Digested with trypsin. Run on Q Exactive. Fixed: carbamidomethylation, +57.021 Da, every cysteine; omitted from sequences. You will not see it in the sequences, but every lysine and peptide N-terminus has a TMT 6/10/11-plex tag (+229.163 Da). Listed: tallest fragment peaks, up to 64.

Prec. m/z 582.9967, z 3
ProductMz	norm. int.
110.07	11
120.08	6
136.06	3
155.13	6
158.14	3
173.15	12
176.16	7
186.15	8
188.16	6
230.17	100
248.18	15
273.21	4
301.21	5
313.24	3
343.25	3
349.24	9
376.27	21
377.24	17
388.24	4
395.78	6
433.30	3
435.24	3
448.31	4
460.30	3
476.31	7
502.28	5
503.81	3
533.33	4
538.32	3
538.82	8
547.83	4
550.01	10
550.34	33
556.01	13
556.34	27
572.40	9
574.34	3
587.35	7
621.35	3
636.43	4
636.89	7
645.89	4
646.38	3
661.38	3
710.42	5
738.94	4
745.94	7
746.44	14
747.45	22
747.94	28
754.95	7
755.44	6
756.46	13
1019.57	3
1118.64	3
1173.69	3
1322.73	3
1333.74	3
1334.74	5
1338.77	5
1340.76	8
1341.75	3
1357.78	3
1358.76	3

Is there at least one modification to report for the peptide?
Yes. To be listed: phosphorylation on S5.

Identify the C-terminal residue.
Residue: lysine (K).

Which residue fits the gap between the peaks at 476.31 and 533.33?
The peaks are 57.02 apart, matching glycine (G) with residue mass 57.02.

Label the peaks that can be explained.
376.27 y1, 395.78 y3^2, 460.30 y4^2, 377.24 b1, 476.31 b2, 533.33 b3, 661.38 b4, 1173.69 y7-H3PO4, 587.35 y7-H3PO4^2, 636.89 y8-H3PO4^2, 349.24 a1, 448.31 a2, 550.34 precursor-H3PO4^3, 120.08 imm F, 230.17 whole tag

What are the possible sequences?
FVGQS(ph)EGKK
Probability: 0.99

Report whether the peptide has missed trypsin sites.
The enzyme failed to cut after K8, giving a count of 1.

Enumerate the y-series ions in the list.
y1, y3 and y4.